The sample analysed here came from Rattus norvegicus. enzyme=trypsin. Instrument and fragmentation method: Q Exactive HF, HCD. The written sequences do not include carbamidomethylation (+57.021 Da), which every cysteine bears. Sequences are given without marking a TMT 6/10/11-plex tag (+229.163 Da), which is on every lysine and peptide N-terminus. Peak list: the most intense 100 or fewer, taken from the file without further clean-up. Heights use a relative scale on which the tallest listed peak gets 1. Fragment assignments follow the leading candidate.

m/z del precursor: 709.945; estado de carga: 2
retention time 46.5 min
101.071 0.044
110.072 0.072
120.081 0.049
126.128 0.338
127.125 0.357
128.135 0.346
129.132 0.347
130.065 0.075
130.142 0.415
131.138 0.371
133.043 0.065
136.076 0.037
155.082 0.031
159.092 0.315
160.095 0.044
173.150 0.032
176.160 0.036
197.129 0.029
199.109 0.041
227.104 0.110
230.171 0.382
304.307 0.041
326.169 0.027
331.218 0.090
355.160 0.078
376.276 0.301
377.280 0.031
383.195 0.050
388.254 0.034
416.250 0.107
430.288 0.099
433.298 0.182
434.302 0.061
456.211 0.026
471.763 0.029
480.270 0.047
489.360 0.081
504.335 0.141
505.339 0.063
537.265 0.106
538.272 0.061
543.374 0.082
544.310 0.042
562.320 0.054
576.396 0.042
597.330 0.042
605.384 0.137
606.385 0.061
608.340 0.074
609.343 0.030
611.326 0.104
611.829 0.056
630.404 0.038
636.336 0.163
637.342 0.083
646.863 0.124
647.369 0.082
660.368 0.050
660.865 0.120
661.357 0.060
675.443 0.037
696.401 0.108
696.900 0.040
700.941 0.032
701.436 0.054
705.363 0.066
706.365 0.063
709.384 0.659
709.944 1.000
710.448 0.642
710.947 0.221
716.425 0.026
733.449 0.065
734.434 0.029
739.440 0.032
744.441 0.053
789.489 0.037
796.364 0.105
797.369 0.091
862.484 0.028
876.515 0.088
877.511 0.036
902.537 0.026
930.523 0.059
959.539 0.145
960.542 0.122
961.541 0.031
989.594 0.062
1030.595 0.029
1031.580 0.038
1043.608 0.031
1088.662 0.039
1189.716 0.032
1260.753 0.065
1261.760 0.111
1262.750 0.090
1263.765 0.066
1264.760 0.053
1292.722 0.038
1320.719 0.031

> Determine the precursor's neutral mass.
1417.875 Da = 2 × (m/z − 1.00728).

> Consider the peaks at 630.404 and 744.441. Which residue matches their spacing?
Gap: 114.037 | Match: asparagine (N) | Residue mass: 114.043

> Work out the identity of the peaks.
tag reporter 126.128
tag reporter 127.125
tag reporter 128.135
tag reporter 129.132
tag reporter 130.142
tag reporter 131.138
Imm-W 159.092
Imm-W 13C 160.095
cleaved tag 230.171
b1 331.218
y1 376.276
y1 13C 377.280
b2 430.288
y2 489.360
b3 543.374
b4 630.404
y3 675.443
precursor-H2O++ 700.941
precursor-NH3++ 701.436
precursor++ 709.944
precursor++ 13C 710.448
precursor++ 13C2 710.947
b5 744.441
y4 789.489
y5 876.515
y5 13C 877.511
b6 930.523
y6 989.594
b7 1043.608
y7 1088.662

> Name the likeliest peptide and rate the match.
TVISNWIK
Assignment confidence: almost certain, 99%
Next best: none

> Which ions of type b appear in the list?
b1, b2, b3, b4, b5, b6 and b7.

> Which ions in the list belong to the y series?
y1, y2, y3, y4, y5, y6 and y7.